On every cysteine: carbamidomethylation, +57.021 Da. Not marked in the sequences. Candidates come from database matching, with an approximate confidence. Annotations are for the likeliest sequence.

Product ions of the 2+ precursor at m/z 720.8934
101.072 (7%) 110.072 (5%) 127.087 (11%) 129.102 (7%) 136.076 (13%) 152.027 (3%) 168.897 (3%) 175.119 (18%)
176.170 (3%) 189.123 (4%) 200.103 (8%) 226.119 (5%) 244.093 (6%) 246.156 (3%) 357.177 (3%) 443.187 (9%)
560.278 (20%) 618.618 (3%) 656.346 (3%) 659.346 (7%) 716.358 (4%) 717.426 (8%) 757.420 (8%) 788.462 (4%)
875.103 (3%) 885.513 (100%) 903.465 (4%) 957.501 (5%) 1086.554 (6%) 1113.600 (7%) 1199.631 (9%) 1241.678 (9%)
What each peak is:
885.513	y9
175.119	y1
1241.678	y12
443.187	b4
717.426	y7
200.103	b2
101.072	Imm-Q
244.093	internal-QD
226.119	internal-PAG
788.462	y8
357.177	internal-QDL
Shortlist:
#1 AQQDLPAGATVTLR (highly likely)
Chemical formula: C61H105N19O21; Theoretical neutral mass: 1439.7732 Da; Share of listed intensity explained: 58%; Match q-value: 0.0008; From protein: Chitin-binding protein CbpD (cbpD, Q9I589); Location: 225-238

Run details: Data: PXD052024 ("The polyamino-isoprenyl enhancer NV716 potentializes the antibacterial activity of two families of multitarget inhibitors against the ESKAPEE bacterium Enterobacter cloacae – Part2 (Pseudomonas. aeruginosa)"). Origin (species): Pseudomonas aeruginosa BWHPSA046. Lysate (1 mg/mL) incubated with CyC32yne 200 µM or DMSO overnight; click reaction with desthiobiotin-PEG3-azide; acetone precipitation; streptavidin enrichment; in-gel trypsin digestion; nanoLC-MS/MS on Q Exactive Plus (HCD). Sample details: strain: PAO1; material: total cell lysate; extract: streptavidin enrichment of desthiobiotin-clicked proteins. Proteins were cut into peptides with trypsin. MS instrument: Q Exactive Plus. Fragment peaks have been charge-reduced to 1+ wherever their charge could be determined.